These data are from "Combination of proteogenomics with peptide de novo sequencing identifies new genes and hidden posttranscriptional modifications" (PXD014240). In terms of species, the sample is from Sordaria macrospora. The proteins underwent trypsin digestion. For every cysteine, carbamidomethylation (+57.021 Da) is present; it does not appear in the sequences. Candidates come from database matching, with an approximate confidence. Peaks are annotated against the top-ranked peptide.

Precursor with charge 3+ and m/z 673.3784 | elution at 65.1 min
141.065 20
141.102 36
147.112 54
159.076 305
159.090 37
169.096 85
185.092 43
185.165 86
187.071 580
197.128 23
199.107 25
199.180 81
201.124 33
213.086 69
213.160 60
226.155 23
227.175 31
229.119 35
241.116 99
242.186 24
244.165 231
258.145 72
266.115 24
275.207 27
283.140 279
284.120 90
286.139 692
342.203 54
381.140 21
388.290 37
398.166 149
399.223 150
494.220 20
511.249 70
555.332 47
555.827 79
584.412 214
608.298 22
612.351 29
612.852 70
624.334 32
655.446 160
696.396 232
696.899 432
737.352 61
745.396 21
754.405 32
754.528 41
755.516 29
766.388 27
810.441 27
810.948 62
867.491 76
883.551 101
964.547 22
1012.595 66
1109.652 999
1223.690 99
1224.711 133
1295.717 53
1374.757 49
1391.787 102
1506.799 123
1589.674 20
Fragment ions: int(PA-CO) = 141.10, y1 = 147.11, a2 = 159.08, int(PA) = 169.10, int(DP-CO) = 185.09, int(VI-CO) = 185.17, b2 = 187.07, int(PV) = 197.13, int(II-CO) = 199.18, int(ID-CO) = 201.12, int(DP) = 213.09, int(VI) = 213.16, int(II) = 227.18, int(ID) = 229.12, int(LK) = 242.19, a3 = 258.15, y2 = 275.21, int(PAN) = 283.14, b3 = 286.14, int(IID) = 342.20, y3 = 388.29, int(DPAN) = 398.17, b4 = 399.22, y10(2+) = 555.33, y5 = 584.41, y11(2+) = 612.35, y6 = 655.45, y13(2+) = 696.40, y14-NH3(2+) = 745.40, y8 = 883.55, y9 = 1012.60, y10 = 1109.65, y11 = 1223.69, y13-NH3 = 1374.76, y13 = 1391.79, y14 = 1506.80
Peptide call: DAVIIDPANPEEVAPVLKK
Confidence: 0.99
Elemental formula: C91H152N22O29; Theoretical neutral mass: 2017.1096 Da; Precursor error: +1.9 ppm; Bond coverage: 14 of 18; Precursor neutral mass: 2017.113 Da; Order not shown by the fragments: D1-A2, P7-A8, E12-V13, P15-V16